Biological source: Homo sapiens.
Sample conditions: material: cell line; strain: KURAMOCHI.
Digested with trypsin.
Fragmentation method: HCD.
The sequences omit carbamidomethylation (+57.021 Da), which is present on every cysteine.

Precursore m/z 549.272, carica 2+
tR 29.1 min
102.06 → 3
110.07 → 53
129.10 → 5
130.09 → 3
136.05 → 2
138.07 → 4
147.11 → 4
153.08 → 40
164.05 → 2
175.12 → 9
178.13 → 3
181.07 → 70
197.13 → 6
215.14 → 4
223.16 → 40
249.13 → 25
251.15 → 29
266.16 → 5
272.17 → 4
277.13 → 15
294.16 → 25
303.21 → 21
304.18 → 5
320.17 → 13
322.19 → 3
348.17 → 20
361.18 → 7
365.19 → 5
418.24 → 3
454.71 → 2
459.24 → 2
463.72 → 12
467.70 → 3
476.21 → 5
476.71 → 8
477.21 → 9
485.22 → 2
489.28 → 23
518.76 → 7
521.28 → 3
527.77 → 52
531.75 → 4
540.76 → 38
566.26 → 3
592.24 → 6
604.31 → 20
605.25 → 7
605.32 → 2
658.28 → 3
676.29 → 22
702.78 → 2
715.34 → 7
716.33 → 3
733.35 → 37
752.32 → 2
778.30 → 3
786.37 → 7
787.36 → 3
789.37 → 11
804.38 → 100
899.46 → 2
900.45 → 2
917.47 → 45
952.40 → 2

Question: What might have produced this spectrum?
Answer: (carb)-HIAEDADRK (prob. 99%)

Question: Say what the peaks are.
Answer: y1 = 147.11 | y2 = 303.21 | y3 = 418.24 | y4 = 489.28 | y5 = 604.31 | y6 = 733.35 | y7 = 804.38 | y8 = 917.47 | y8 2+ = 459.24 | b1 = 181.07 | b2 = 294.16 | b3 = 365.19 | y1-H2O = 129.10 | y1-NH3 = 130.09 | y6-H2O = 715.34 | y6-NH3 = 716.33 | y7-H2O = 786.37 | y7-NH3 = 787.36 | y8-H2O = 899.46 | b8-NH3 2+ = 467.70 | a1 = 153.08 | a2 = 266.16 | precursor-NH3 2+ = 540.76 | imm(E) = 102.06 | imm(H) = 110.07 | y8-H2O 13C = 900.45

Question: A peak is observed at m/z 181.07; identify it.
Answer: The peak at m/z 181.07 is the ion b1, which here means the first residue (H), charge 1+.

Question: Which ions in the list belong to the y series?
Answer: y1, y2, y3, y4, y5, y6, y7 and y8.

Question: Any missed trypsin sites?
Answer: 1, C-terminal to R8.

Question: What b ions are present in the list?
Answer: b1, b2 and b3.